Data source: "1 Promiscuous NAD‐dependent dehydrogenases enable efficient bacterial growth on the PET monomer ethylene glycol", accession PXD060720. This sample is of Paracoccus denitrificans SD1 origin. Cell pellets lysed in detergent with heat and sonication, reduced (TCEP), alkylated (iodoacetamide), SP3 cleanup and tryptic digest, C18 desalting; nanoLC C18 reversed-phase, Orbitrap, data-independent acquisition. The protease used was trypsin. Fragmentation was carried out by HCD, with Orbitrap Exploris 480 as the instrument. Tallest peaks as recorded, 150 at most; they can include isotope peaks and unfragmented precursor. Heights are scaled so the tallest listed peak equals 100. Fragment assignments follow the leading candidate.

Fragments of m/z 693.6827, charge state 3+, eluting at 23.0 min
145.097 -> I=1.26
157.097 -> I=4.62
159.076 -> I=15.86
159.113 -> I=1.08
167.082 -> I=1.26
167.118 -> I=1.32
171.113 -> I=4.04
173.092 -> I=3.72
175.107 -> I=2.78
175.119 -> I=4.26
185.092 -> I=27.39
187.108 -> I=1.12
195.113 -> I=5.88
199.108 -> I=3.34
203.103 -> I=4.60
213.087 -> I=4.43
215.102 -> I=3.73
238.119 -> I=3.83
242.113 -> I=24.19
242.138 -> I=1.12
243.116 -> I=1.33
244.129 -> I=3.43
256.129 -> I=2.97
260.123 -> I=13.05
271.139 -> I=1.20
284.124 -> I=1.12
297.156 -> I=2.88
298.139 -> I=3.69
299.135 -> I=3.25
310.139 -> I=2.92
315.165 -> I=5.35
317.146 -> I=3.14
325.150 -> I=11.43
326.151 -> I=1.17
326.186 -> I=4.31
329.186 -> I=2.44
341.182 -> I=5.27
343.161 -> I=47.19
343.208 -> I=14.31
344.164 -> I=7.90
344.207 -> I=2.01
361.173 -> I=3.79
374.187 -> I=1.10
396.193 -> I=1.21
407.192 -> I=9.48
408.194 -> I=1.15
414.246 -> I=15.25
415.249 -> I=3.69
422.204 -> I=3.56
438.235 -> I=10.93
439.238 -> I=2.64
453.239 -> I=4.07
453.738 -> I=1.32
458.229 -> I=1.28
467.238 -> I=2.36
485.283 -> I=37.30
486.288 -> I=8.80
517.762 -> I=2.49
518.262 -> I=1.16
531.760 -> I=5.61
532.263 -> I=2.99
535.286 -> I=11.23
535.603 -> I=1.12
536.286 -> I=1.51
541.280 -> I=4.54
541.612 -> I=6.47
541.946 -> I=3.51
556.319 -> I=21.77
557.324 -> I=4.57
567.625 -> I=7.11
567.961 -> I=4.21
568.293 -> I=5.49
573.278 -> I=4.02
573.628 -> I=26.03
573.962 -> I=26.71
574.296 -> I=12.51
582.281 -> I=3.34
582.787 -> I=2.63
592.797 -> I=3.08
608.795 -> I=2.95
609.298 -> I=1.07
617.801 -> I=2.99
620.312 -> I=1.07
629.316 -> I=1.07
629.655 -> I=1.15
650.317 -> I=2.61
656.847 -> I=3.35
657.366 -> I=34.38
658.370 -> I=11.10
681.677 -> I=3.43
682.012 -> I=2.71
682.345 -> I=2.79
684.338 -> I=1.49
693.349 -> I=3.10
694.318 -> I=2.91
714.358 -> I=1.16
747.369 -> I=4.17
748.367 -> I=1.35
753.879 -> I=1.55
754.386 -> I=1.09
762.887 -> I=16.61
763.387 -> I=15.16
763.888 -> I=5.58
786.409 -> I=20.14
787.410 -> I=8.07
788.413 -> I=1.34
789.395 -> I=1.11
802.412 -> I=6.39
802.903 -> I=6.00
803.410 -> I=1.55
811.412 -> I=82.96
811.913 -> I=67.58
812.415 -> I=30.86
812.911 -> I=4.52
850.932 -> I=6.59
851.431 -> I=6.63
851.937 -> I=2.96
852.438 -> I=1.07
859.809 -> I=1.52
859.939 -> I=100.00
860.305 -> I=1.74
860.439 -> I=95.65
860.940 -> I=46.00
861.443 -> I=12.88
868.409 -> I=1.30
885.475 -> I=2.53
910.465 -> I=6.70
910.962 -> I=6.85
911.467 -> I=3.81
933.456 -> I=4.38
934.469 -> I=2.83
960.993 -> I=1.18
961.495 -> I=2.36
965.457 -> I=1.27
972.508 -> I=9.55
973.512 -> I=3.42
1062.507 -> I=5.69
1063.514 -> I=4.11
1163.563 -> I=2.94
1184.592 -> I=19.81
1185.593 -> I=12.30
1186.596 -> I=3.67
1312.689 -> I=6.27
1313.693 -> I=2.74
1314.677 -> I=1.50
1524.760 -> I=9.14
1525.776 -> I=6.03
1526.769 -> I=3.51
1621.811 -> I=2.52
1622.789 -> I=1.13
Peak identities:
175.119	y1 +R
343.208	y3 +PA
414.246	y4 +A
485.283	y5 +A
556.319	y6 +A
657.366	y7 +T
329.186	y7^2
786.409	y8 +E
885.475	y9 +V
972.508	y10 +S
1184.592	y12 +PD
592.797	y12^2
1312.689	y13 +K
656.847	y13^2
714.358	y14^2 +D
1524.760	y15 +P
762.887	y15^2
1621.811	y16 +P
811.412	y16^2
859.939	y17^2 +P
910.465	y18^2 +T
960.993	y19^2 +T
159.076	b2 +SA
260.123	b3 +T
361.173	b4 +T
458.229	b5 +P
326.186	y3-NH3
753.879	y15-H2O^2
802.412	y16-H2O^2
802.903	y16-NH3^2
850.932	y17-H2O^2
242.113	b3-H2O
343.161	b4-H2O
145.097	internal-AT-CO
159.113	internal-SV-CO
167.118	internal-PP-CO
171.113	internal-TP-CO
173.092	internal-AT
175.107	internal-TT-CO
185.092	internal-PD-CO
187.108	internal-SV
195.113	internal-PP
199.108	internal-TP
203.103	internal-TT
213.087	internal-PD
244.129	internal-DK
310.139	internal-PPD
315.165	internal-TAAA
341.182	internal-PDK
407.192	internal-PPPD
438.235	internal-PPDK
535.286	internal-PPPDK
650.317	internal-PPDKPD
243.116	b3-H2O 13C
344.164	b4-H2O 13C
408.194	internal-PPPD 13C
415.249	y4 13C
439.238	internal-PPDK 13C
486.288	y5 13C
536.286	internal-PPPDK 13C
557.324	y6 13C
658.370	y7 13C
754.386	y15-H2O^2 13C
763.387	y15^2 13C
763.888	y15^2 13C2
787.410	y8 13C
788.413	y8 13C2
803.410	y16-NH3^2 13C
811.913	y16^2 13C
812.415	y16^2 13C2
812.911	y16^2 13C3
851.431	y17-H2O^2 13C
851.937	y17-H2O^2 13C2
852.438	y17-H2O^2 13C3
860.439	y17^2 13C
860.940	y17^2 13C2
861.443	y17^2 13C3
910.962	y18^2 13C
911.467	y18^2 13C2
961.495	y19^2 13C
973.512	y10 13C
1185.593	y12 13C
1186.596	y12 13C2
1313.693	y13 13C
1525.776	y15 13C
1526.769	y15 13C2
Matches:
  SATTPPPDKPDSVETAAAPAR | 99%
Formula: C88H143N25O33 | Calculated mass: 2078.0280 Da | Mass error: -0.8 ppm | Species: Paracoccus denitrificans | Neutral mass: 2078.026 Da